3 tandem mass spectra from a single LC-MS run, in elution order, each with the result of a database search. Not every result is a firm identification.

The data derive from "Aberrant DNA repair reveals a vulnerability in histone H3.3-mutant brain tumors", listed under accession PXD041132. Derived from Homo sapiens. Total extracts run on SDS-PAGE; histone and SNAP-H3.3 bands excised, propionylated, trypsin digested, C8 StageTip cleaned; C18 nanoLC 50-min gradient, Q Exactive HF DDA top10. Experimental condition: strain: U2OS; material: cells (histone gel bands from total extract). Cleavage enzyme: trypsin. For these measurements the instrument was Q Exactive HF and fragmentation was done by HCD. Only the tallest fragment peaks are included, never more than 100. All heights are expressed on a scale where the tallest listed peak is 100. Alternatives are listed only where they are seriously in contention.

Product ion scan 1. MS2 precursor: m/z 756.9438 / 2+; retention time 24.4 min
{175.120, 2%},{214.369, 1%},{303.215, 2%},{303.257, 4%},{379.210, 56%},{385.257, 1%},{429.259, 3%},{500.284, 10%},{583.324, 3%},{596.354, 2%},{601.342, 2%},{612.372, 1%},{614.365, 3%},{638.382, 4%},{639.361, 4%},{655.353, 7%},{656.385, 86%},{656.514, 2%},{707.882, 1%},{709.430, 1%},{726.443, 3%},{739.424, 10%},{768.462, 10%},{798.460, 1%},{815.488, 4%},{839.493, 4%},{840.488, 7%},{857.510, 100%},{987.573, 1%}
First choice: not identified

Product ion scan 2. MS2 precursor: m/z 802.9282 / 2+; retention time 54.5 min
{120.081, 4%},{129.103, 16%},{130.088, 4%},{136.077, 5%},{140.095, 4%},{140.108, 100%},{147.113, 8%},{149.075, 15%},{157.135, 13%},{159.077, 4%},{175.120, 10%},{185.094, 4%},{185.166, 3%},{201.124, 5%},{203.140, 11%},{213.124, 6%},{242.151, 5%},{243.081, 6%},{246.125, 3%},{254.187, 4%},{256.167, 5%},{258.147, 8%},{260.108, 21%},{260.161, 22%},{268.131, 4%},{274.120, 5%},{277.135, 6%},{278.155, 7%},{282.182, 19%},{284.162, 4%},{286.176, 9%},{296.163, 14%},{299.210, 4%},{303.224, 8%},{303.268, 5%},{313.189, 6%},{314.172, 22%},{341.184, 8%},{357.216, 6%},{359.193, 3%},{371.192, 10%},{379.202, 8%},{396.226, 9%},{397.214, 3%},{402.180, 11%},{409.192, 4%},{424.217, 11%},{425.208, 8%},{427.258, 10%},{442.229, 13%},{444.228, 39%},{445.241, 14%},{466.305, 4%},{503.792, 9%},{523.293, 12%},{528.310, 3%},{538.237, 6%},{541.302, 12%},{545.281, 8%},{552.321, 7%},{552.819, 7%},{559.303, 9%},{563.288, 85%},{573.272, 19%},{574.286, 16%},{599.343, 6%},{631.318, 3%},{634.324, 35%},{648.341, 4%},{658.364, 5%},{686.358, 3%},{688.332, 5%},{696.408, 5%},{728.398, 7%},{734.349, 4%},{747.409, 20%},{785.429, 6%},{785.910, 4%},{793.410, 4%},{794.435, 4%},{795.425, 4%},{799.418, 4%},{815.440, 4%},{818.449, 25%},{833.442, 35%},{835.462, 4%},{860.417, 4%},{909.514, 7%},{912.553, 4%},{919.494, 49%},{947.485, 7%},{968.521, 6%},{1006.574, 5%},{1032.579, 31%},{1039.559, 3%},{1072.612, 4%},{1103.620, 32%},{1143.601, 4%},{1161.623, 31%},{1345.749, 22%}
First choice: unknown

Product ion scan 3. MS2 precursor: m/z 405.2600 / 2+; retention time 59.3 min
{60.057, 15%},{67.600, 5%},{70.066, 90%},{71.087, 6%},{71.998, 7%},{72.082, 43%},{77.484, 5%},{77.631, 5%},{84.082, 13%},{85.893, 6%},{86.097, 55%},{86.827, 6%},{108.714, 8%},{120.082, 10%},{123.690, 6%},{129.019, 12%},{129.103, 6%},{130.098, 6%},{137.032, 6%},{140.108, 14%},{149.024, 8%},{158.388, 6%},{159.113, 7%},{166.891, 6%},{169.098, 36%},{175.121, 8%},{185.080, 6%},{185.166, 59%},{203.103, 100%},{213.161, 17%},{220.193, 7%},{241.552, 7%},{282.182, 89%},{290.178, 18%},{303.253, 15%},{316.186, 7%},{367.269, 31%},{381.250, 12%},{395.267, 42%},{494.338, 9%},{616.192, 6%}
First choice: VLPALLPS
Confidence in the match: 45%
Peak assignments: 70.066: imm. P | 72.082: imm. V | 86.097: imm. L/I | 169.098: internal PA | 185.166: a2+ | 203.103: y2+ | 213.161: b2+ | 282.182: internal LPA | 316.186: y3+ | 381.250: b4+ | 395.267: internal LPAL | 494.338: b5+